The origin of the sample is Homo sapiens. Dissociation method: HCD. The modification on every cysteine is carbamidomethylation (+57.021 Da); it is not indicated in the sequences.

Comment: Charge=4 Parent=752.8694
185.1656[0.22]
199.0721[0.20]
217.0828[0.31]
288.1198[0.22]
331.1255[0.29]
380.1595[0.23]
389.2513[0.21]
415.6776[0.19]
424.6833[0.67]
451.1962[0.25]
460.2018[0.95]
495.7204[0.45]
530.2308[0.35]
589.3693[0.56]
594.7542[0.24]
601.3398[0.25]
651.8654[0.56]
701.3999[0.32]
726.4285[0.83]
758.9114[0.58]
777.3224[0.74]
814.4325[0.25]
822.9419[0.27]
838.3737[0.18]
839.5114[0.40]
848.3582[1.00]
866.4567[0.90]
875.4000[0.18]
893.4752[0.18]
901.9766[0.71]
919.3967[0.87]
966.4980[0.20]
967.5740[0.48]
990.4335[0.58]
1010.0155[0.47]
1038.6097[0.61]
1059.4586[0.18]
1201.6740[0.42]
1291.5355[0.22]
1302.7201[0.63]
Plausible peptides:
1. RQM[+15.9949]DTEAAASEASQDVTYAQLHSLTLR | 99%
Modifications: oxidation on M3
Precursor error: +6.0 ppm
Measured neutral mass: 3007.448 Da
Stretches of unproven order: R1-E6, S23-L24, T25-R27
Ions assigned:
185.1656[0.22] (unknown)
199.0721[0.20] (int DT-H2O)
217.0828[0.31] (int DT)
288.1198[0.22] (int ASE)
331.1255[0.29] (int SQD)
380.1595[0.23] (b6-H2O++)
389.2513[0.21] (y3)
415.6776[0.19] (b7-H2O++)
424.6833[0.67] (b7++)
451.1962[0.25] (b8-H2O++)
460.2018[0.95] (b8++)
495.7204[0.45] (b9++)
530.2308[0.35] (b10-H2O++)
589.3693[0.56] (y5)
594.7542[0.24] (b11-H2O++)
601.3398[0.25] (y10++)
651.8654[0.56] (y11++)
701.3999[0.32] (y12++)
726.4285[0.83] (y6)
758.9114[0.58] (y13++)
777.3224[0.74] (b6)
814.4325[0.25] (y14-NH3++)
822.9419[0.27] (y14++)
838.3737[0.18] (unknown)
839.5114[0.40] (y7)
848.3582[1.00] (b7)
866.4567[0.90] (y15++)
875.4000[0.18] (unknown)
893.4752[0.18] (unknown)
901.9766[0.71] (y16++)
919.3967[0.87] (b8)
966.4980[0.20] (y17++)
967.5740[0.48] (y8)
990.4335[0.58] (b9)
1010.0155[0.47] (y18++)
1038.6097[0.61] (y9)
1059.4586[0.18] (b10-H2O)
1201.6740[0.42] (y10)
1291.5355[0.22] (unknown)
1302.7201[0.63] (y11)